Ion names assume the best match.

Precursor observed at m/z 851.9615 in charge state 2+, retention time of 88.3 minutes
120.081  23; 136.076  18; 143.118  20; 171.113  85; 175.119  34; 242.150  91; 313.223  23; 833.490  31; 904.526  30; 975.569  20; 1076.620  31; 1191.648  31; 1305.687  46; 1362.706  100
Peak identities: y(13) = 1362.706, b(3) = 242.150, b(2) = 171.113, y(12) = 1305.687, y(1) = 175.119, y(11) = 1191.648, y(10) = 1076.620, y(7) = 833.490, y(8) = 904.526, imm F = 120.081, y(9) = 975.569, a(2) = 143.118
Best hit: IGAVGNDTAAFGVELLR
Estimated probability: 0.99
Lower-ranked matches: none found
Theoretical neutral mass: 1701.9050 Da | Mass error: +2.0 ppm | Observed mass: 1701.908 Da | Stretches of unproven order: I1-G2, F11-L16

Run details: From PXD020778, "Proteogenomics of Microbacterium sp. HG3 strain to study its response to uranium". Material from Microbacterium sp. was analysed. Sample conditions: strain: HG3. The digestion used trypsin. Data acquired on Q Exactive HF.